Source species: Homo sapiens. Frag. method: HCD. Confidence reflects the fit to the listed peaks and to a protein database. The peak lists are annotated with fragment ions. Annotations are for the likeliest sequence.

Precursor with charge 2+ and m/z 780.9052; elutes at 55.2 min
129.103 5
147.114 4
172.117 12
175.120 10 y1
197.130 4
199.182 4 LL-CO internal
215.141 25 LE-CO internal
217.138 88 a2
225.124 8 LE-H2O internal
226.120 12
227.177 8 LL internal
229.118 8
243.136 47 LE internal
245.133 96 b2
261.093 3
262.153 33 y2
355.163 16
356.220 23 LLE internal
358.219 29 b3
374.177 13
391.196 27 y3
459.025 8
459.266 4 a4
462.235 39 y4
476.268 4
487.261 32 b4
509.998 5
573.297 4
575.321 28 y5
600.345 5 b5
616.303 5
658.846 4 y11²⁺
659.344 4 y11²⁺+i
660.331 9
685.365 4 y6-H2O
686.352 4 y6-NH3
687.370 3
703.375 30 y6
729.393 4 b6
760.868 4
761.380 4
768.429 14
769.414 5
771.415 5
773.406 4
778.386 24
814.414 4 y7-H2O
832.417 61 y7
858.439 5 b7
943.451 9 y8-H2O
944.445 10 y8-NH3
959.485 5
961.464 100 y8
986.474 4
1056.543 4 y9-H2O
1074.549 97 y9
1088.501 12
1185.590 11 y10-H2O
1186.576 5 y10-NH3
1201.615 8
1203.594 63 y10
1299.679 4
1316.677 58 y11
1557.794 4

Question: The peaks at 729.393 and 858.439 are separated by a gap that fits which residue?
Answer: The observed gap, 129.046, agrees with the residue mass of glutamate (E), 129.043.

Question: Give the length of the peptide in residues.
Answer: Length: 13 residues.

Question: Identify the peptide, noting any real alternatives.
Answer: MLLELEEQLAESR
Chance of being right: 99%
Other candidates: nothing close